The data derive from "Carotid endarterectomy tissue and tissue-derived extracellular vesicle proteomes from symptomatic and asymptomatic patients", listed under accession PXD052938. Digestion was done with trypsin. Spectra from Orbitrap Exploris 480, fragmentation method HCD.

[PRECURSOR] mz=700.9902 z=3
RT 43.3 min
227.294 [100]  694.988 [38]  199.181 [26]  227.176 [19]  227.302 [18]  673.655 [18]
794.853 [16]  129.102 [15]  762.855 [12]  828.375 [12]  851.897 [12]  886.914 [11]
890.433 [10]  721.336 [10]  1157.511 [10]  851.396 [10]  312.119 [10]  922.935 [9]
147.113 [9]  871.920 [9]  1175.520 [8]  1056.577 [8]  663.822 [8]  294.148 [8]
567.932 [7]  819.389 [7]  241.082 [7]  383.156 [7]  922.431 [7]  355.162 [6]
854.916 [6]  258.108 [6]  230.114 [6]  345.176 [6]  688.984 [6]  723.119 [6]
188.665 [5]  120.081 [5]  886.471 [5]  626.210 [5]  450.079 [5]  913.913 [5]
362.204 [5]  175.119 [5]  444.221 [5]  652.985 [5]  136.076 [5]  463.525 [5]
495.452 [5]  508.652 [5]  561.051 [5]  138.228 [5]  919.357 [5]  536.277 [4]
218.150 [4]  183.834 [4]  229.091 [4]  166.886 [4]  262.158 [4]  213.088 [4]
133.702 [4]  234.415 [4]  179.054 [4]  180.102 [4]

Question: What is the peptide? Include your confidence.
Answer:
  QEAAIM[+15.9949]DYNRDIEEIM[+15.9949]K (confidence 0.99)

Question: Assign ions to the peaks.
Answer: 129.102 (y1-H2O); 136.076 (imm(Y)); 147.113 (y1); 230.114 (a2); 241.082 (b2-NH3); 258.108 (b2); 294.148 (y2); 312.119 (b3-NH3); 383.156 (b4-NH3); 536.277 (y4); 663.822 (y10++); 694.988 (p-H2O+++); 721.336 (y11++); 762.855 (y12-CH4SO++); 794.853 (y12++); 851.396 (y13++); 851.897 (y13++ 13C); 854.916 (y14-CH4SO++); 886.914 (y14++); 890.433 (y15-CH4SO++); 913.913 (y15-NH3++); 922.431 (y15++); 922.935 (y15++ 13C)

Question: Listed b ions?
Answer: b2.

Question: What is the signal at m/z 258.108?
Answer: m/z 258.108 is identified as b2, representing the first 2 residues (QE), charge 1+.

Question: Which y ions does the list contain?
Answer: y1, y2, y4, y10, y11, y12, y13, y14 and y15.

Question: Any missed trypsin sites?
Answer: Uncut after R10; total 1.